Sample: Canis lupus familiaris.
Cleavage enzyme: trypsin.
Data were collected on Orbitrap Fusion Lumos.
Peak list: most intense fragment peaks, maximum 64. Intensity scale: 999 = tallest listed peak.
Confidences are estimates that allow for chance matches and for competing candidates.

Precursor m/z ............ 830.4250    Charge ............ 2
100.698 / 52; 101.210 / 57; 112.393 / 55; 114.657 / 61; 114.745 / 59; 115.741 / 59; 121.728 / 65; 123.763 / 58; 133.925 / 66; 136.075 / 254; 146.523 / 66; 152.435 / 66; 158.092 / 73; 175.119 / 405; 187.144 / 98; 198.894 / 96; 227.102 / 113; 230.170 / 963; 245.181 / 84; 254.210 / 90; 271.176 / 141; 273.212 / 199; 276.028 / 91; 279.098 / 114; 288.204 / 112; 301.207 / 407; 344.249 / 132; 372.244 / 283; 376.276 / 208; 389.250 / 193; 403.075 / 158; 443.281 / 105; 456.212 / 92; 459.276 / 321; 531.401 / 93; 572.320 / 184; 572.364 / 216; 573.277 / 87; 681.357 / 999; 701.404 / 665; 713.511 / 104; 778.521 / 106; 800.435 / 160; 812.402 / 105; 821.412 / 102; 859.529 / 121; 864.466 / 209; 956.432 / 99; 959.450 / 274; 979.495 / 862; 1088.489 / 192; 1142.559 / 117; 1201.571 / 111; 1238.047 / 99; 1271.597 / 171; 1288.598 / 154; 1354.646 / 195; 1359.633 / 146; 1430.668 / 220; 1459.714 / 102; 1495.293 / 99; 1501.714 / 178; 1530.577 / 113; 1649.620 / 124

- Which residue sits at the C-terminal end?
  It is arginine (R).

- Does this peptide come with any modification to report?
  Yes. Mods: a TMT 6/10/11-plex tag on the N-terminus.

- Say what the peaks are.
  y5 (681.357) | intact tag (230.170) | b7 (979.495) | b5 (701.404) | b1 (301.207) | y1 (175.119) | b3 (459.276) | b2 (372.244) | y7 (959.450) | immonium Y (136.075) | b4 (572.364) | b6 (864.466) | a1 (273.212) | b10-H2O (1354.646) | y3 (389.250) | y8 (1088.489) | b9 (1271.597) | y10 (1288.598) | y11 (1359.633) | y2-NH3 (271.176) | a2 (344.249) | b8 (1142.559) | int(YD) (279.098) | y2 (288.204) | y9 (1201.571) | precursor-H2O 2+ (821.412) | y1-NH3 (158.092)

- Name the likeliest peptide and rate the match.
  [+229.1629]-AASLEYDYETIR (confidence 99%)

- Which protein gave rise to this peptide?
  Leukocyte receptor cluster member 4 (MBOAT7, A0A8C0RAJ2), residues 323 to 334 (other genes whose proteins hold it: 3).

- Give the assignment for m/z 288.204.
  It is y2 at m/z 288.204: the last 2 residues (IR), charge 1+.

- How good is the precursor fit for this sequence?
  The calculated m/z comes out at 830.4250, for an error of 0.0 ppm.